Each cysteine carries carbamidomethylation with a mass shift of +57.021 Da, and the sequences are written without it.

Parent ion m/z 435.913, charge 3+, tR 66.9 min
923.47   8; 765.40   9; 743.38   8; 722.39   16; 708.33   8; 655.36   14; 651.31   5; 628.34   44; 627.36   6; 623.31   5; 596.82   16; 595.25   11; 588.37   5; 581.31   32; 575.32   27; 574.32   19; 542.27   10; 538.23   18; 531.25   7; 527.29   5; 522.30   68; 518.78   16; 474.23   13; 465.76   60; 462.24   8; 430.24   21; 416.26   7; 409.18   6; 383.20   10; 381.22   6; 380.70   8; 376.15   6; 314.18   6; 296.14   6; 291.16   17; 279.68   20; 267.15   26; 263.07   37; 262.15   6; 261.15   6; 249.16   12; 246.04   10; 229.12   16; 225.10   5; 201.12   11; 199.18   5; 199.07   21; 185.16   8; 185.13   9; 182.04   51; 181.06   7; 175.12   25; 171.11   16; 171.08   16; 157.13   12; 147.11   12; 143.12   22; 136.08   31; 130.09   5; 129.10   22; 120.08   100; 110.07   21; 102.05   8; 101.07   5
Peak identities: 110.07 (immonium H), 143.12 (a2), 171.11 (b2), 175.12 (y1), 296.14 (internal-SAH), 383.20 (y7^2), 416.26 (y4), 430.24 (precursor-NH3^3), 462.24 (y9^2), 518.78 (y10^2), 596.82 (y12^2), 628.34 (y6), 765.40 (y7), 923.47 (y9)
ID: LGVLSAHPDLAGR
Match confidence: firm
Modified residues: none
Formula: C57H96N18O17
Share of listed intensity explained: 21%
Bonds covered: 8 of 12
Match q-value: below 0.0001
Neutral mass: 1304.717 Da
Probably co-isolated: ISHFGLLEM[+15.9949]SR (3+), giving 201.12 (b2), 262.15 (y2), 538.23 (y4), 542.27 (b5), 651.31 (y5), 655.36 (b6)

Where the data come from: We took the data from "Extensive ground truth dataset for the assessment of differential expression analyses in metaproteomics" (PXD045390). Proteins were digested with trypsin. Measured on Orbitrap Exploris 480 (HCD).